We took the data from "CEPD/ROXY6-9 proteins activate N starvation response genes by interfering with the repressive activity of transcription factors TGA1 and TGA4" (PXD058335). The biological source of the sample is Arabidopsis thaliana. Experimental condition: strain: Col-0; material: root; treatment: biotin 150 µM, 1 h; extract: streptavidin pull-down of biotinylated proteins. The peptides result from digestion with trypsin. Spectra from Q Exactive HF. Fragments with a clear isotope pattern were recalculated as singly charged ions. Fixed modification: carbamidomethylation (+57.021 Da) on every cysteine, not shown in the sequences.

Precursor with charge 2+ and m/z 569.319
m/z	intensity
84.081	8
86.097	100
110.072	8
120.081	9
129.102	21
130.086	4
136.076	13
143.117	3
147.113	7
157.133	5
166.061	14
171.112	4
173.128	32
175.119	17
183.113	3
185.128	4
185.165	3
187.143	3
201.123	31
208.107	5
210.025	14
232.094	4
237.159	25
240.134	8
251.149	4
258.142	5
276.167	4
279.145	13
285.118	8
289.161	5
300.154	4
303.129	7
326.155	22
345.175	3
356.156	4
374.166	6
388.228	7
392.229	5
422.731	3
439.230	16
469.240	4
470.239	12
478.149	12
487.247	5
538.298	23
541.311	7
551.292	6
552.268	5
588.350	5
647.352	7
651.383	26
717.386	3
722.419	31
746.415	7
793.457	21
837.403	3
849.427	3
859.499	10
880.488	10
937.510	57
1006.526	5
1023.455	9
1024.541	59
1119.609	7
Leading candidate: ISGSAALVYTR (0.99)
Calculated monoisotopic mass: 1136.6190 Da; Intensity explained: 62%; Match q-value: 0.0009; Observed mass: 1136.623 Da
Assigned peaks:
84.081	8	?
86.097	100	imm L/I
110.072	8	?
120.081	9	?
129.102	21	?
130.086	4	?
136.076	13	imm Y
143.117	3	?
147.113	7	?
157.133	5	int AL-CO
166.061	14	?
171.112	4	?
173.128	32	a(2)
175.119	17	y(1)
183.113	3	b(2)-H2O
185.128	4	int AL
185.165	3	?
187.143	3	?
201.123	31	b(2)
208.107	5	?
210.025	14	?
232.094	4	int SGS
237.159	25	?
240.134	8	b(3)-H2O
251.149	4	?
258.142	5	b(3)
276.167	4	y(2)
279.145	13	?
285.118	8	?
289.161	5	?
300.154	4	?
303.129	7	int SGSA
326.155	22	?
345.175	3	b(4)
356.156	4	?
374.166	6	?
388.228	7	y(7)-H2O++
392.229	5	?
422.731	3	?
439.230	16	y(3)
469.240	4	b(6)-H2O
470.239	12	?
478.149	12	?
487.247	5	b(6)
538.298	23	y(4)
541.311	7	?
551.292	6	?
552.268	5	?
588.350	5	?
647.352	7	?
651.383	26	y(5)
717.386	3	?
722.419	31	y(6)
746.415	7	?
793.457	21	y(7)
837.403	3	?
849.427	3	?
859.499	10	?
880.488	10	y(8)
937.510	57	y(9)
1006.526	5	y(10)-H2O
1023.455	9	?
1024.541	59	y(10)
1119.609	7	?